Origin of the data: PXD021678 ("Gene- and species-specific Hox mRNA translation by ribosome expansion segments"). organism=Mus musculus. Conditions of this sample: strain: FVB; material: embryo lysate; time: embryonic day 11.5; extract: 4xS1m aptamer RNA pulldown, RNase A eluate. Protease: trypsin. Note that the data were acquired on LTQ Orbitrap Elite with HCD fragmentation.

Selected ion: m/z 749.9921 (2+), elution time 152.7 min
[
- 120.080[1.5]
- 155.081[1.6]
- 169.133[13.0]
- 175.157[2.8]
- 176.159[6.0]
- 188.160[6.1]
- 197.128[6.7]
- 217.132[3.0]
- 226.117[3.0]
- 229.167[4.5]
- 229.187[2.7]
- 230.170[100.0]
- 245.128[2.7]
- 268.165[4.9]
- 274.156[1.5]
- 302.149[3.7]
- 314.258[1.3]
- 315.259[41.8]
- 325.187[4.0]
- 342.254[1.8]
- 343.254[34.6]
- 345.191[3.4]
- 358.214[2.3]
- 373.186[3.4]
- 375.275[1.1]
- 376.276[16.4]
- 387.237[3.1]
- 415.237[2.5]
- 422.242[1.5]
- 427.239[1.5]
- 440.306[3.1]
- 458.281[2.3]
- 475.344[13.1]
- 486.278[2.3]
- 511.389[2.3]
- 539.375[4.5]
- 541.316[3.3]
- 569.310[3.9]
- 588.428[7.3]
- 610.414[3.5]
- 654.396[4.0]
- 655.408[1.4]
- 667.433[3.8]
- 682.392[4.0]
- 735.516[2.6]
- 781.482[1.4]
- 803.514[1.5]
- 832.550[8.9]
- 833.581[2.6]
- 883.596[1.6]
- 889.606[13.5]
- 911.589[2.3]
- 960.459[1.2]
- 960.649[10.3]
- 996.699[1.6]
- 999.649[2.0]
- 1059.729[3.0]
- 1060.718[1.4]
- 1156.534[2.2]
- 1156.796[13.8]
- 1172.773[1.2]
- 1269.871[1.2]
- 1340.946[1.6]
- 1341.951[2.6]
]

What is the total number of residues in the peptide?
The peptide has 10 residues.

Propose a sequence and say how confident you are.
[TMT6plex]-IPVAGPFLVK[TMT6plex]
Est. probability: 99%
Could also be: none found

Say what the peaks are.
120.08 -> immonium F; 226.12 -> int(AGP); 230.17 -> whole tag; 268.17 -> int(PVA); 302.15 -> int(GPF); 315.26 -> a1; 325.19 -> int(PVAG); 343.25 -> b1; 358.21 -> int(PFL); 373.19 -> int(AGPF); 376.28 -> y1; 415.24 -> int(GPFL); 422.24 -> int(PVAGP); 440.31 -> b2; 475.34 -> y2; 539.38 -> b3; 569.31 -> int(PVAGPF); 588.43 -> y3; 610.41 -> b4; 667.43 -> b5; 832.55 -> y5

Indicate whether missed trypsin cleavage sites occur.
None present.

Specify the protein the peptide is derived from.
Insulin-like growth factor 2 mRNA-binding protein 3 (Igf2bp3, Q9CPN8), residues 27 to 36.

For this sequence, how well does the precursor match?
The error is +0.5 ppm, given a calculated m/z of 749.9917.